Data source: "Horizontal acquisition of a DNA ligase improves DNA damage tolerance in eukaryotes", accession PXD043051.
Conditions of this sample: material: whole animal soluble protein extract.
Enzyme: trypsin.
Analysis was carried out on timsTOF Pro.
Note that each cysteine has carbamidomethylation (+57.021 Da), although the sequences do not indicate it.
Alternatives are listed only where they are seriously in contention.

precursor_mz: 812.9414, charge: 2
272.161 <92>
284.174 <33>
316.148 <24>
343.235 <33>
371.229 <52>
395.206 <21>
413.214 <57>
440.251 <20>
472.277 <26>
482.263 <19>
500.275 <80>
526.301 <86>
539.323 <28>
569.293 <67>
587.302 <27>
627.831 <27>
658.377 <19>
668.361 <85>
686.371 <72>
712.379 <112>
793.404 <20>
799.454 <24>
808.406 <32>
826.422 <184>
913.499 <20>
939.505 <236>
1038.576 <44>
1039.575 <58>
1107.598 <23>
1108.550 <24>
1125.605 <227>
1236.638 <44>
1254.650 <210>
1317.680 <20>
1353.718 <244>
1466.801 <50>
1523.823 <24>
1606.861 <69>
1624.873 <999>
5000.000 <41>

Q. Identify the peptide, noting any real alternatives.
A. TGIVESVINWLEHK
Confidence in the match: near certain

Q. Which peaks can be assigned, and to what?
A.
- 1624.873: prec
- 1353.718: y11
- 939.505: y7
- 1125.605: y9
- 1254.650: y10
- 826.422: y6
- 712.379: y5
- 272.161: b3
- 526.301: y4
- 668.361: b7-H2O
- 500.275: b5
- 686.371: b7
- 569.293: b6-H2O
- 413.214: y3
- 371.229: b4
- 1466.801: y12
- 1236.638: y10-H2O
- 1038.576: y8
- 284.174: y2
- 343.235: a4
- 808.406: y6-H2O
- 587.302: b6
- 627.831: y10^2
- 472.277: a5
- 799.454: b8
- 1523.823: y13
- 316.148: int. VES
- 1107.598: y9-H2O
- 395.206: y3-H2O
- 913.499: b9
- 482.263: b5-H2O
- 658.377: a7

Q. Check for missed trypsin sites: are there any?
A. None were missed.